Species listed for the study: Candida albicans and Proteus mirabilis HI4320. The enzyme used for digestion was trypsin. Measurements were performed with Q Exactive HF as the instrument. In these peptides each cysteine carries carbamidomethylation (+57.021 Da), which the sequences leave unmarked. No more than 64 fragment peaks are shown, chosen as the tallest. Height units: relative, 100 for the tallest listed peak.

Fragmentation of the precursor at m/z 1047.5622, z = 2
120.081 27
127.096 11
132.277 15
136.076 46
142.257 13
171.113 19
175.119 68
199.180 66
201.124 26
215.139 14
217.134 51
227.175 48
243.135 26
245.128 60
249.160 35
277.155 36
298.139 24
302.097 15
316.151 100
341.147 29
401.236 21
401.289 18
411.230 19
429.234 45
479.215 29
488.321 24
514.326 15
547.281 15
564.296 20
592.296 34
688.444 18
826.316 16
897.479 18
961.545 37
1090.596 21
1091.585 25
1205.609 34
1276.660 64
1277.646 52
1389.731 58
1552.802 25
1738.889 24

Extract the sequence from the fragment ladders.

The precursor's neutral mass is 2093.110 Da, given m/z 1047.5622 and charge 2+.

From the C-terminus, the y series, with water plus one proton (19.018) as its origin:
y1 175.119: +156.101 = R
y3 401.289: +226.170 = a gap consistent with L/I + L/I
y4 488.321: +87.032 = S
y6 688.444: +200.123 = a gap, perhaps L/I + S, or T + V
y8 961.545: +273.101 = a gap, perhaps C(+57.02) + L/I, or S + W
y9 1090.596: +129.051 = E
y10 1205.609: +115.013 = D
y11 1276.660: +71.051 = A
y12 1389.731: +113.071 = L/I
y13 1552.802: +163.071 = Y
Between the last y ion and the whole peptide (MH+): 541.32 = a stretch that the mass alone does not identify

With a proton (1.007) as the starting point, the b ladder from the N-terminus reads:
b2 227.175: +226.168 = a gap consistent with L/I + L/I
b4 429.234: +202.059 = a gap, perhaps A + M, or D + S

Joining the ladders at b 429.234 and y 1552.802: 113.09 = L/I

What the steps support is <226.168><202.059>LYLADE<273.101><200.123>S<226.170>R; they leave the rest open. Read L as L or I.

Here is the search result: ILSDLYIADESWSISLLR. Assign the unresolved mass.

IL accounts for the 226.168 gap (calc. 226.168).
SD accounts for the 202.059 gap (calc. 202.059).
SW accounts for the 273.101 gap (calc. 273.111).
SI accounts for the 200.123 gap (calc. 200.116).
LL accounts for the 226.170 gap (calc. 226.168).
The peptide's calculated mass is 2093.104 Da.

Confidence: 99%
Peaks accounted for:
| m/z | ion |
|---|---|
| 136.08 | Y immonium |
| 175.12 | y1 |
| 199.18 | a2 |
| 201.12 | internal-LS |
| 227.18 | b2 |
| 249.16 | internal-LY-CO |
| 277.16 | internal-LY |
| 298.14 | internal-LSD-H2O |
| 316.15 | internal-LSD |
| 401.29 | y3 |
| 411.23 | b4-H2O |
| 429.23 | b4 |
| 479.22 | internal-SDLY |
| 488.32 | y4 |
| 688.44 | y6 |
| 961.55 | y8 |
| 1090.60 | y9 |
| 1205.61 | y10 |
| 1276.66 | y11 |
| 1389.73 | y12 |
| 1552.80 | y13 |